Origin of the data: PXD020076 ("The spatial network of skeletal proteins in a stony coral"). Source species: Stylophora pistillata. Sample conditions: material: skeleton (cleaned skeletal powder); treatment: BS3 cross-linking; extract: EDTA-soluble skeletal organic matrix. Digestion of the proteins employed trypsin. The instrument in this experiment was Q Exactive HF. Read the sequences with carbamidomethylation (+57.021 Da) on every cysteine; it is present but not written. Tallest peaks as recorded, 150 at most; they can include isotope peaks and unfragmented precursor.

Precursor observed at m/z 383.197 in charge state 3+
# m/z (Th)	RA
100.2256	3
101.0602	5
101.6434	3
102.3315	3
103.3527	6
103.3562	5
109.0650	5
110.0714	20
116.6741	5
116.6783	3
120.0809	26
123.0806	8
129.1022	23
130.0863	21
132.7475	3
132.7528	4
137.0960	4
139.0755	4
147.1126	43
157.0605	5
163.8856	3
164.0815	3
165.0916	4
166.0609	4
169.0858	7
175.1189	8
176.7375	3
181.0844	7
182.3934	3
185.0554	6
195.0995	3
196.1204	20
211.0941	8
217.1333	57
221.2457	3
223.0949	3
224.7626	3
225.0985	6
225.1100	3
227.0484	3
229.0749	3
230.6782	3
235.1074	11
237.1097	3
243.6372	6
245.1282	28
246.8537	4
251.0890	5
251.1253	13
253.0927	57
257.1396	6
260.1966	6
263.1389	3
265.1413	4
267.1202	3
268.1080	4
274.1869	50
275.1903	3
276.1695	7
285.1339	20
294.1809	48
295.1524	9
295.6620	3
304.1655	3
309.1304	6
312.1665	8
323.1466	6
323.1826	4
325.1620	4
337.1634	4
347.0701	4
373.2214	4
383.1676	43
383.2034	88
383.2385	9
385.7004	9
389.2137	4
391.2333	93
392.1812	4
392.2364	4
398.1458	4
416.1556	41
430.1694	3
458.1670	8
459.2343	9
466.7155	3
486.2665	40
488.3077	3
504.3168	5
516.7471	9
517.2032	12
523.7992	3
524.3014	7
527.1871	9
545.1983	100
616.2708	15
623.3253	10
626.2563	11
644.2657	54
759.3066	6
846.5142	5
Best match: DHYEVIPFK
Posterior probability: 99%
Theoretical neutral mass: 1146.5710 Da | Backbone bonds with an ion: 7 of 8 | Source protein: CUB and zona pellucida-like domain-containing protein 1 (Cuzd1, A0A2B4SE83) | Taxon: Stylophora pistillata | Measured neutral mass: 1146.569 Da | Order taken from the database: D1-H2
Assigned peaks: 545.1983: b4, 391.2333: y3, 217.1333: internal PF-CO, 253.0927: b2, 644.2657: b5, 294.1809: y2, 147.1126: y1, 416.1556: b3, 245.1282: internal PF, 120.0809: Imm-F, 129.1022: y1-H2O, 130.0863: y1-NH3, 196.1204: y3^2, 110.0714: Imm-H, 616.2708: a5, 517.2032: a4, 626.2563: b5-H2O, 527.1871: b4-H2O, 276.1695: y2-H2O, 225.0985: a2, 504.3168: y4, 398.1458: b3-H2O, 392.2364: y3 13C, 373.2214: y3-H2O, 392.1812: internal YEV, 430.1694: internal HYE